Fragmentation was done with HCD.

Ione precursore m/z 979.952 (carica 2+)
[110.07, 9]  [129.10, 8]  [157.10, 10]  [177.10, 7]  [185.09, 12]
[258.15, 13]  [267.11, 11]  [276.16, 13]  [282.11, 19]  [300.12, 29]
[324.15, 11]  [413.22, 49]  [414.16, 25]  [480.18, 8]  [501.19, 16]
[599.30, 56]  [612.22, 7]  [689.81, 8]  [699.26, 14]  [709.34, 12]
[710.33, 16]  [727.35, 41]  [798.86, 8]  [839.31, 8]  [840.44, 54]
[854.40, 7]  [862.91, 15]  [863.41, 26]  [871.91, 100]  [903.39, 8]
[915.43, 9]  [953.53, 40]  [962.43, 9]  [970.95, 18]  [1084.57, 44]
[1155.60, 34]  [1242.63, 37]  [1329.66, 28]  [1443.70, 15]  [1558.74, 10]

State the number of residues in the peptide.
Peptide length = 17 residues.

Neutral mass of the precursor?
It is 1957.889 Da, since (m/z − 1.00728) × 2 gives that value.

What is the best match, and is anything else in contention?
ESPSDNSSAMLLQWHEK
Assignment confidence: 0.99

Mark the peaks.
871.91 is y15++; 599.30 is y4; 840.44 is y6; 413.22 is y3; 1084.57 is y8; 727.35 is y5; 953.53 is y7; 1242.63 is y10; 1155.60 is y9; 300.12 is internal-PSD; 1329.66 is y11; 863.41 is y15-NH3++; 414.16 is internal-PSDN; 282.11 is internal-PSD-H2O; 970.95 is precursor-H2O++; 710.33 is y5-NH3; 501.19 is internal-PSDNS; 1443.70 is y12; 862.91 is y15-H2O++; 699.26 is b7-H2O; 258.15 is y2-H2O; 276.16 is y2; 709.34 is y5-H2O; 185.09 is internal-SP; 267.11 is internal-HE; 324.15 is internal-WH; 157.10 is internal-SP-CO; 1558.74 is y13; 110.07 is H immonium; 915.43 is y16++; 129.10 is y1-H2O; 612.22 is b6-H2O